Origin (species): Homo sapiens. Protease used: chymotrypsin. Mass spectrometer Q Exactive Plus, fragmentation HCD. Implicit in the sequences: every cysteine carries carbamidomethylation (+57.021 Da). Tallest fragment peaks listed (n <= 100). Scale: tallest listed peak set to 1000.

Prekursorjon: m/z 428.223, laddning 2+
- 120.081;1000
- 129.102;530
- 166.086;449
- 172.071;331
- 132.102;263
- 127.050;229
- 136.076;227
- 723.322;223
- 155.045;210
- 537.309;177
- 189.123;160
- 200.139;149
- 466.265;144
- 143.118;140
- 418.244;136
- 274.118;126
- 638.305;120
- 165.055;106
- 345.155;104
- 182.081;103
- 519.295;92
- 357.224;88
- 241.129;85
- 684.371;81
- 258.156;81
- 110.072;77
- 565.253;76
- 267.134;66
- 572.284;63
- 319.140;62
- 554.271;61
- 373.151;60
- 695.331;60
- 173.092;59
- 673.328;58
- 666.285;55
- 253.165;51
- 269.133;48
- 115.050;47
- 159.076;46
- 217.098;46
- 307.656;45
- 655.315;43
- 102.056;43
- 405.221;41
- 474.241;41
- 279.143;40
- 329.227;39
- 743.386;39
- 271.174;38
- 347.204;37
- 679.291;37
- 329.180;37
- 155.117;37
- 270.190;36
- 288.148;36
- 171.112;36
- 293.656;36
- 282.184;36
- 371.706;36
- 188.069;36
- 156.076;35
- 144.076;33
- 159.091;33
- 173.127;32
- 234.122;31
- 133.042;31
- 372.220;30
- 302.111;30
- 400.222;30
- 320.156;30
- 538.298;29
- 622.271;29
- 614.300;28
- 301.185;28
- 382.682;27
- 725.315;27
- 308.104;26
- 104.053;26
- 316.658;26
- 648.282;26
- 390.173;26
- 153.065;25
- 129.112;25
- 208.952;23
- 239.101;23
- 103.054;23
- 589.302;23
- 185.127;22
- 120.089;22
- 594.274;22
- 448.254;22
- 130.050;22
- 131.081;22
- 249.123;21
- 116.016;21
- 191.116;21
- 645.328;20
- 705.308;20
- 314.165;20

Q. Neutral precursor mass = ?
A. Computed: 854.431 Da. Method: (m/z − 1.00728) × 2.

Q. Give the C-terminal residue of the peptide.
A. Phenylalanine, written F.

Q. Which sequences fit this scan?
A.
- GNFAKATF: 98%

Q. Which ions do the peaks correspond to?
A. 120.081 is imm. F, 144.076 is a2, 155.045 is b2-NH3, 166.086 is y1, 172.071 is b2, 249.123 is y2-H2O, 267.134 is y2, 271.174 is internal AKA, 301.185 is internal KAT, 302.111 is b3-NH3, 319.140 is b3, 320.156 is y3-H2O, 373.151 is b4-NH3, 390.173 is b4, 418.244 is internal FAKA, 448.254 is y4-H2O, 466.265 is y4, 519.295 is y5-H2O, 572.284 is b6-NH3, 673.328 is b7-NH3, 684.371 is y6

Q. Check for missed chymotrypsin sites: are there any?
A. Missed sites: 1, after F3.

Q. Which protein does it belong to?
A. Small ribosomal subunit protein uS5 (RPS2, P15880), residues 234 to 241.

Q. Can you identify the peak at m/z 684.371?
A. That's y6 at m/z 684.371, in other words the last 6 residues (FAKATF), charge 1+.